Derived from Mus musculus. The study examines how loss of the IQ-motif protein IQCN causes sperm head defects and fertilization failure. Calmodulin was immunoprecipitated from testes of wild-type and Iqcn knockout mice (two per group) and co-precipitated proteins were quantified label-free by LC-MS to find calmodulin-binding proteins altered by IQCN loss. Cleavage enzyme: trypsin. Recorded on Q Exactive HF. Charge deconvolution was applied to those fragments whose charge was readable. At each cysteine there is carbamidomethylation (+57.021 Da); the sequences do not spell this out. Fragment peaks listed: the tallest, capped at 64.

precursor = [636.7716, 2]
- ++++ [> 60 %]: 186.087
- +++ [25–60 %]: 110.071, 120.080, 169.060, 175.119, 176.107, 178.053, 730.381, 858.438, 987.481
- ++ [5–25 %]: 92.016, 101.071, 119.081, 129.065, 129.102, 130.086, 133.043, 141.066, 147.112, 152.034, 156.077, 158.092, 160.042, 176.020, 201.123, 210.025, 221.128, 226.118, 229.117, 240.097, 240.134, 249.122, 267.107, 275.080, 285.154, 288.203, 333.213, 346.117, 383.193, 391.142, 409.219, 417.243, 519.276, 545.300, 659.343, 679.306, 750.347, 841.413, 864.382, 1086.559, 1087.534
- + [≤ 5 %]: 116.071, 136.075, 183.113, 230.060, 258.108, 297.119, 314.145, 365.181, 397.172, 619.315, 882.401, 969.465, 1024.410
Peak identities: 120.08 F immonium; 129.10 y1-H2O; 130.09 y1-NH3; 133.04 C(cam) immonium; 147.11 y1; 221.13 a2; 249.12 b2; 333.21 y3; 391.14 b3-H2O; 519.28 y5; 679.31 y6; 750.35 y7; 864.38 y8; 1024.41 y9
Best match: FTCNACGESVK
Confidence: 0.98
Modified residues: only the fixed ones
Chemical formula: C51H81N15O19S2
Mass error: +0.9 ppm
Share of listed intensity explained: 22%
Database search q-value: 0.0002
From protein: Cell growth-regulating nucleolar protein (Lyar, Q08288)
Organism: Mus musculus
Measured neutral mass: 1271.529 Da
Residues whose order the peaks leave open: F1-T2, G7-E8, S9-V10